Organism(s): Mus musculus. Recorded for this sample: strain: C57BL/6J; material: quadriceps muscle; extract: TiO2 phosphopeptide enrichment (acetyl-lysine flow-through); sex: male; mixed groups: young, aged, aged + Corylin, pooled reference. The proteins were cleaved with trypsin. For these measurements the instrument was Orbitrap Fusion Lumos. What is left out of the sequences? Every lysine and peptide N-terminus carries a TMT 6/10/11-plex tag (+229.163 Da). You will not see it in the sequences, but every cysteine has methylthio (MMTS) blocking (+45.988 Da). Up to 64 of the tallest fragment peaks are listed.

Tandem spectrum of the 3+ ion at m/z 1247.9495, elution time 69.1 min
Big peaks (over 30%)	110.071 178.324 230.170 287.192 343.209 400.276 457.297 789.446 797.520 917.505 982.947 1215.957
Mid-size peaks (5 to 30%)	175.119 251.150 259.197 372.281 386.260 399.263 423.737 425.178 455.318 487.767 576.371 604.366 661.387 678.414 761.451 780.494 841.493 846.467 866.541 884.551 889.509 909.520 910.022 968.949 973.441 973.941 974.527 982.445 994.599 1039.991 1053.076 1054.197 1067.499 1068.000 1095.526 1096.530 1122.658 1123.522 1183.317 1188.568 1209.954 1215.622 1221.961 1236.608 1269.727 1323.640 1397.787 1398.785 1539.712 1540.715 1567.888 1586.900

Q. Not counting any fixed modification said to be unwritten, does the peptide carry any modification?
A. Yes, it is modified: phosphorylation on S26.

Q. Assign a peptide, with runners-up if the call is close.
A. GIGFGQGAGCLSTDTGEHLGLQFQQS(ph)PKPAR
Assignment confidence: almost certain, 99%
Alternatives: -

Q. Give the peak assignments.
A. 797.520 y5; 110.071 imm H; 230.170 tag ion; 343.209 y3; 789.446 b6; 287.192 b1; 400.276 b2; 917.505 b8; 982.947 b18++ isotope; 457.297 b3; 372.281 a2; 604.366 b4; 974.527 b9; 846.467 b7; 175.119 y1; 576.371 a4; 1123.522 b10; 1068.000 b20++ isotope; 661.387 b5; 982.445 b18++; 1567.888 y12-H3PO4; 910.022 y14-H3PO4++ isotope; 866.541 y6-H3PO4; 780.494 y5-NH3; 1269.727 y9-H3PO4; 1236.608 b11; 1053.076 y17-H3PO4++; 1540.715 b14 isotope; 761.451 a6; 994.599 y7-H3PO4; 973.941 b18-NH3++; 1539.712 b14; 1398.785 y10-H3PO4 isotope; 399.263 y5++; 425.178 TGEH internal; 1122.658 y8-H3PO4; 909.520 y14-H3PO4++; 1067.499 b20++; 1397.787 y10-H3PO4; 455.318 PK internal; 1323.640 b12; 889.509 a8; 973.441 b18-H2O++; 259.197 a1; 1096.530 a10 isotope; 1095.526 a10; 251.150 HL internal